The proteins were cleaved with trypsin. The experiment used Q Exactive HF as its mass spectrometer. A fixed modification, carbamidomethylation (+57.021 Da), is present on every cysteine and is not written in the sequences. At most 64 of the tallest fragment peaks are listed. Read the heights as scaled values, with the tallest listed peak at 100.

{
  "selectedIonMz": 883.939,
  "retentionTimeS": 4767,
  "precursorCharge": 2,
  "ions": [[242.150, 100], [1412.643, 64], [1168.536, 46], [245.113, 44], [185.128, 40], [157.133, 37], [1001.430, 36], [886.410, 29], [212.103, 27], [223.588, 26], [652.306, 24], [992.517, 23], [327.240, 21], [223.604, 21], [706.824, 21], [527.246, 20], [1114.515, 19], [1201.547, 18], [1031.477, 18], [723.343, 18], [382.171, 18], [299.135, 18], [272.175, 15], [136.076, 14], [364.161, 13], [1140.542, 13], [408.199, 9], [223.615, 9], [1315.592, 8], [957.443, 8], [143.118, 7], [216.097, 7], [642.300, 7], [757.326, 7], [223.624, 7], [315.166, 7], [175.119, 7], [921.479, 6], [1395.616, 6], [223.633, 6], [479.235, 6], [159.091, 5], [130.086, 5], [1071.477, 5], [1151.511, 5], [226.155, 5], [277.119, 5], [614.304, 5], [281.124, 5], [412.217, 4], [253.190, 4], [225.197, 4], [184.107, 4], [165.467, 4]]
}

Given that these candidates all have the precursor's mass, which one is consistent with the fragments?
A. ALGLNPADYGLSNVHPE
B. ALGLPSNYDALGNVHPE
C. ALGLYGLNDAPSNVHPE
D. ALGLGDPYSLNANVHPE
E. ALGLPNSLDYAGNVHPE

E
The b and y ions that match come to 7 for A, 9 for B, 6 for C, 6 for D and 13 for E.

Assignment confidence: high
Explained peaks:
- 136.08: imm(Y)
- 157.13: a2
- 184.11: int. PN-CO
- 185.13: b2
- 212.10: int. PN
- 242.15: b3
- 245.11: y2
- 281.12: int. PNS-H2O
- 299.14: int. PNS
- 315.17: int. NSL
- 364.16: y3-H2O
- 382.17: y3
- 408.20: int. GNVH
- 412.22: int. LPNS
- 527.25: int. PNSLD
- 652.31: y6
- 706.82: y13++
- 723.34: y7
- 886.41: y8
- 1001.43: y9
- 1114.52: y10
- 1201.55: y11
- 1315.59: y12
- 1395.62: y13-NH3
- 1412.64: y13